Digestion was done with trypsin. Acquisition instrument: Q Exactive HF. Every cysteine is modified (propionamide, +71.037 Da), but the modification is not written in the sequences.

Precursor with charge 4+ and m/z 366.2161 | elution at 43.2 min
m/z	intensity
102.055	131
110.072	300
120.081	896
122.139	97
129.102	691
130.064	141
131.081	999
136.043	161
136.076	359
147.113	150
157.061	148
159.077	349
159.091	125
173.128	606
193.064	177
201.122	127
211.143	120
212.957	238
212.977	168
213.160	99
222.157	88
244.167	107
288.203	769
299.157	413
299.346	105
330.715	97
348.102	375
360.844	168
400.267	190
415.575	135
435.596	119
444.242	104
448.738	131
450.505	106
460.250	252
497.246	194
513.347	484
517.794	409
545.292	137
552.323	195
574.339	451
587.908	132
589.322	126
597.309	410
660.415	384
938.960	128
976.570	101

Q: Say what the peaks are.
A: a(2) = 131.08; immonium F = 120.08; y(1)-H2O = 129.10; y(4) = 513.35; y(5) = 660.42; b(2) = 159.08; y(9)^2 = 552.32; y(3) = 400.27; y(1) = 147.11; y(2) = 244.17; KTDV internal = 444.24; y(5)^2 = 330.72

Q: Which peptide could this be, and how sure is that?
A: SASIKTDVFIRPK
Assignment confidence: near certain
Could also be: none

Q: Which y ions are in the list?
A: y1, y2, y3, y4, y5 and y9.

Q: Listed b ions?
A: b2.

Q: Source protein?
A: Cytosol aminopeptidase (LAP3, P00727), residues 225 to 237.

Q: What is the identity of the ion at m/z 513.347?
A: You are looking at y(4) at m/z 513.347, which corresponds to the last 4 residues (IRPK), charge 1+.